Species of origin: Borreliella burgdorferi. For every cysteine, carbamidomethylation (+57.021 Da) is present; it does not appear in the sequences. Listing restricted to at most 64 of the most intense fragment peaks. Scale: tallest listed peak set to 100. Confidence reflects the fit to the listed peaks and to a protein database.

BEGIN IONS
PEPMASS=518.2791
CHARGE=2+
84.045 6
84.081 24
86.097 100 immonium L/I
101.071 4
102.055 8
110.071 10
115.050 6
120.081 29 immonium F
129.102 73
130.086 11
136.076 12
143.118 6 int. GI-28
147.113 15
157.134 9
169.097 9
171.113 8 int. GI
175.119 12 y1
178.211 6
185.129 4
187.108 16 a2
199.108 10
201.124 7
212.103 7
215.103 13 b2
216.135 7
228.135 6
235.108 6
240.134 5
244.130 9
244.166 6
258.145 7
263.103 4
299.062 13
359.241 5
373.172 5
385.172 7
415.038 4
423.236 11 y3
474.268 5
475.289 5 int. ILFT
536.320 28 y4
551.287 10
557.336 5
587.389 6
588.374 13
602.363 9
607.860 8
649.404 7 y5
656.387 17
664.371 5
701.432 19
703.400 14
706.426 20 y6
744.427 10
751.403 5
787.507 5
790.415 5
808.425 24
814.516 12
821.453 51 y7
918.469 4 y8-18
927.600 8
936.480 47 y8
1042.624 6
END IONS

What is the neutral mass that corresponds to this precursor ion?
Taking the proton mass 1.00728 off the m/z and then multiplying by 2 gives 1034.544 Da.

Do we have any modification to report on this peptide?
Yes. Modification entry: deamidation on N3.

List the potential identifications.
1) VDN(+0.98)GILFTR: 99%

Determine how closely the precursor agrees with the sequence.
Theory gives m/z 518.2771; the error is then +3.8 ppm.

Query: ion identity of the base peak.
The peak at m/z 86.097 is assigned to immonium L/I, which represents the immonium ion of leucine or isoleucine.